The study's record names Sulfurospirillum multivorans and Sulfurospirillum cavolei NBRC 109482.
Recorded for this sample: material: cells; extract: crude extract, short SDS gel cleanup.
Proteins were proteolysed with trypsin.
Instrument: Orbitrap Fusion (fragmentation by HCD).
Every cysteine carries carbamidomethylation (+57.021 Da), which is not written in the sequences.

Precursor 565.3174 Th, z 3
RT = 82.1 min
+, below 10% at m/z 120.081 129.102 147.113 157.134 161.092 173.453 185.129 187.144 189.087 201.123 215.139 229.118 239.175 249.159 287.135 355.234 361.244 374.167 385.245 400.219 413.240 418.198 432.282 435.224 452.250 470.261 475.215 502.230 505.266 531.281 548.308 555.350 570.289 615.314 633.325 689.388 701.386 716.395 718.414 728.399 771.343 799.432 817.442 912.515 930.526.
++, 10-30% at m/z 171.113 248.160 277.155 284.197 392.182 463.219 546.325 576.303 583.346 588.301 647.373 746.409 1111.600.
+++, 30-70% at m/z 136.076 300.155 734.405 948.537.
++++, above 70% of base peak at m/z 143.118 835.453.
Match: GILADLYITSTNALTK (confident)
Monoisotopic mass: 1692.9298 Da; Error: +0.3 ppm; Intensity explained: 85%; Bonds covered: 14 of 15; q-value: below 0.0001; Source protein: LUD domain-containing protein (SMUL_0980, A0AA86AMC9); Position in protein: 83-98; Protein's organism: Sulfurospirillum multivorans; Observed mass: 1692.930 Da; Stretches of unproven order: G1-I2
Identified fragments: y1-H2O at 129.102, imm(Y) at 136.076, a2 at 143.118, y1 at 147.113, internal LA-CO at 157.134, internal TS-CO at 161.092, b2 at 171.113, internal LA at 185.129, internal IT-CO at 187.144, internal TS at 189.087, internal DL-CO at 201.123, internal IT at 215.139, internal DL at 229.118, y2 at 248.160, internal LY-CO at 249.159, internal LY at 277.155, b3 at 284.197, internal TNA at 287.135, internal LAD at 300.155, b4 at 355.234, y3 at 361.244, internal STNA at 374.167, internal DLY at 392.182, internal TNAL at 400.219, internal ILAD at 413.240, y4 at 432.282, b5-H2O at 452.250, internal ADLY at 463.219, b5 at 470.261, internal DLYI at 505.266, y5 at 546.325, a6 at 555.350, b6 at 583.346, y6 at 647.373, y7-H2O at 716.395, a7 at 718.414, b7-H2O at 728.399, y7 at 734.405, b7 at 746.409, y8-H2O at 817.442, y8 at 835.453, y9-H2O at 930.526, y9 at 948.537, y10 at 1111.600